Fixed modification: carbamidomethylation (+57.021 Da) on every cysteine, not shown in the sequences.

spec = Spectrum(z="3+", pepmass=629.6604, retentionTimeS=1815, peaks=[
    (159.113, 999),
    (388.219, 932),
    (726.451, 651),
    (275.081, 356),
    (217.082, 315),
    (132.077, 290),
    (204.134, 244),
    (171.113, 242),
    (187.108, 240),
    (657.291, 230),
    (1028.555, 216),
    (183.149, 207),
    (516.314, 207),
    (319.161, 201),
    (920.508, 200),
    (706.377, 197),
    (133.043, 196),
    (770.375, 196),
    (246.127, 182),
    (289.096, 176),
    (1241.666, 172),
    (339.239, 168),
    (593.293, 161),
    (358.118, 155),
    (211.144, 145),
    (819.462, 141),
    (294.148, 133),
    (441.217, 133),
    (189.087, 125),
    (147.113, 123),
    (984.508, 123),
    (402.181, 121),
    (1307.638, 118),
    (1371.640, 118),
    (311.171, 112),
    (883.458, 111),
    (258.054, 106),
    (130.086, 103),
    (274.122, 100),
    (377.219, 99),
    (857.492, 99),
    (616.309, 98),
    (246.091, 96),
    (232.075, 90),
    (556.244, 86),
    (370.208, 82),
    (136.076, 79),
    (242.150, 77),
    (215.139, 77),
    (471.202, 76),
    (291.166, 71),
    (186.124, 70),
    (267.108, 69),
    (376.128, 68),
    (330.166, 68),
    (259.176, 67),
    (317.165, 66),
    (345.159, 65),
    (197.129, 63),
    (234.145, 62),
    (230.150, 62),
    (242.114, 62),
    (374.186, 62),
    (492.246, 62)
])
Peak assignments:
y1: 147.113
y2: 234.145
y3: 291.166
y4: 388.219
y5: 516.314
y7: 726.451
y8: 857.492
y10: 1028.555
y13: 1241.666
b2: 171.113
b3: 242.150
b4: 402.181
y1-NH3: 130.086
y4-H2O: 370.208
a4: 374.186
int. PGS: 242.114
int. MGG: 246.091
int. GAC: 289.096
int. PIK: 339.239
int. ACL: 345.159
immonium C(cam): 133.043
Matches:
#1 LGACLMGGVGNMPIKPGSK, probability 99%
Modified residues: only the fixed ones; Calculated monoisotopic mass: 1885.9576 Da; Bonds covered: 12 of 18; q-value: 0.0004; From protein: rRNA 2'-O-methyltransferase fibrillarin (PF3D7_1407100, Q8IM23); Protein positions: 148-166; Taxon: Plasmodium falciparum; Stretches of unproven order: L1-G2, L5-M6, G7-V9, G10-N11, P13-I14

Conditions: The sample analysed here came from Plasmodium falciparum 3D7. Co-immunoprecipitation of HA-tagged PfMed31 from P. falciparum 3D7 parasites; bound proteins analysed by LC-MS/MS on a Q Exactive. Sample details: strain: 3D7; genotype: PfMed31 HA-tagged; treatment: bait: PfMed31-HA. Proteins were proteolysed with trypsin. Tandem mass spectra were obtained on Q Exactive.